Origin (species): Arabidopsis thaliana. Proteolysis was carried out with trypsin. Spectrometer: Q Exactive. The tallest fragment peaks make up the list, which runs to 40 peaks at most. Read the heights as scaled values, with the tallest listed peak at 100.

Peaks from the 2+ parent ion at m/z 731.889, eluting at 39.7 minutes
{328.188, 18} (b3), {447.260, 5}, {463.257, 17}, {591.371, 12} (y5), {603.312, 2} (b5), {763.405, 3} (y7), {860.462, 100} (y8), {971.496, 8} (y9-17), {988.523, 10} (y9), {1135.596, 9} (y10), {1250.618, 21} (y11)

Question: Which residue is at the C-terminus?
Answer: R, arginine.

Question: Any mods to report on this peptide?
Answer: No.

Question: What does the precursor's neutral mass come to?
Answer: Neutral mass: 1461.763 Da; formula: (m/z − 1.00728) × 2.

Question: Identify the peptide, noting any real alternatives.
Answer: VLDFQPGDAFVVR 99%

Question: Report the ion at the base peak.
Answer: The ion y8 accounts for m/z 860.462: the last 8 residues (PGDAFVVR), charge 1+.

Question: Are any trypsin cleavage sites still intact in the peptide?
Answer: Zero missed sites.

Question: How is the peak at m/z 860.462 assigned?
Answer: m/z 860.462: y8, the last 8 residues (PGDAFVVR), charge 1+.